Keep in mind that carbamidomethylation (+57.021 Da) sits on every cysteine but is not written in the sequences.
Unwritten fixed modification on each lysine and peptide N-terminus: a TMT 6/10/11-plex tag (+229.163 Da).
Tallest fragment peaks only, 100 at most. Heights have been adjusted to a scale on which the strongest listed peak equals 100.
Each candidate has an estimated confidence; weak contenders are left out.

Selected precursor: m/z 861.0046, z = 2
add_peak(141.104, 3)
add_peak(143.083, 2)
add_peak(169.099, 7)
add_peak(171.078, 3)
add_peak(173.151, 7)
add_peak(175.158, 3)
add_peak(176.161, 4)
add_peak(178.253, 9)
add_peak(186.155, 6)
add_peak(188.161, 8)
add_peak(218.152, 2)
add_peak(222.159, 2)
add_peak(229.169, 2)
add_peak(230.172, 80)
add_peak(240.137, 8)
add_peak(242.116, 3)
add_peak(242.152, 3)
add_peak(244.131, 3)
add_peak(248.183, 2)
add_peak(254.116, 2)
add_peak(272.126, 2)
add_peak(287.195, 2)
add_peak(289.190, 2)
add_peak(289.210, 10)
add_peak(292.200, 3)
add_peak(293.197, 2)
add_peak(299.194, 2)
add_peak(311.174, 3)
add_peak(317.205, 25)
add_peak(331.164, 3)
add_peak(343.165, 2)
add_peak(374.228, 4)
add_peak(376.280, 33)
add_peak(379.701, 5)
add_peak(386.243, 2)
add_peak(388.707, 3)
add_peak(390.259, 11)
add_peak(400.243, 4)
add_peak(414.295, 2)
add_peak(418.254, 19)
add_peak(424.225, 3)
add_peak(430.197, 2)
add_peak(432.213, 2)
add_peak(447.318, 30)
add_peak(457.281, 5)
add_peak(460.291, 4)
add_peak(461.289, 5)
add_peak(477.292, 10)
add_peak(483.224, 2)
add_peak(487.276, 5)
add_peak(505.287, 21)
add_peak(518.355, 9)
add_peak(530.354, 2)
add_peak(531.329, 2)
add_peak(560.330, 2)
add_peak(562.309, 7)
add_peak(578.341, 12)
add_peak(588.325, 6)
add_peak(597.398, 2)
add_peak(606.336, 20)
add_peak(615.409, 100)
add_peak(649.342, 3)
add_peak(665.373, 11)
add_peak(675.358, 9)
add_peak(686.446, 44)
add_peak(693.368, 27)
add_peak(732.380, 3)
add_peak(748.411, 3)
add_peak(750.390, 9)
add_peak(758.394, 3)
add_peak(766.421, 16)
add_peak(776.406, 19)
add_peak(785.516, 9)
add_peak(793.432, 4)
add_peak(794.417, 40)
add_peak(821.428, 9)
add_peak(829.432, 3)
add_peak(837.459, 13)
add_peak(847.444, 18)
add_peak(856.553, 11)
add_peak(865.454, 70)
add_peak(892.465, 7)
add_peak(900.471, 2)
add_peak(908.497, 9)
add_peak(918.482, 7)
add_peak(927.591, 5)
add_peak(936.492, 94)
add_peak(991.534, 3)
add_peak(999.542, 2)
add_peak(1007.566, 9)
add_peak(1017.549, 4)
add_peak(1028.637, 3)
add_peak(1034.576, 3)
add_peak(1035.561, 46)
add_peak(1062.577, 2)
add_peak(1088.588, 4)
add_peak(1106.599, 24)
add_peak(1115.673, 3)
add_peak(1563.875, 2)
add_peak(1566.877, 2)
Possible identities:
  STSTSTAAVAPAAK (very high)
Formula: C68[13C]8H131N17[15N]2O25
Calculated mass: 1719.9773 Da
Matched intensity: 84%
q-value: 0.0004
Species: Desulfitobacterium hafniense
Observed mass: 1719.995 Da
Ions assigned:
376.280 → y1
447.318 → y2
518.355 → y3
615.409 → y4
686.446 → y5
785.516 → y6
856.553 → y7
927.591 → y8
1028.637 → y9
1115.673 → y10
317.205 → b1
418.254 → b2
505.287 → b3
606.336 → b4
693.368 → b5
794.417 → b6
865.454 → b7
936.492 → b8
1035.561 → b9
1106.599 → b10
597.398 → y4-18
400.243 → b2-18
487.276 → b3-18
588.325 → b4-18
675.358 → b5-18
776.406 → b6-18
847.444 → b7-18
918.482 → b8-18
1017.549 → b9-18
1088.588 → b10-18
289.210 → a1
390.259 → a2
477.292 → a3
578.341 → a4
665.373 → a5
766.421 → a6
837.459 → a7
908.497 → a8
1007.566 → a9
141.104 → internal AP-28
143.083 → internal AA
169.099 → internal AP
240.137 → internal APA
242.152 → internal AAV
244.131 → internal TAA
311.174 → internal APAA
331.164 → internal STAA
230.172 → cleaved tag

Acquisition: Sample from Desulfitobacterium hafniense DCB-2. Conditions of this sample: strain: DCB-2; material: cells; extract: OFF-Gel peptide fraction; fraction: 12. Protein cleavage by trypsin. Instrument: Orbitrap Fusion Lumos; fragmentation: HCD.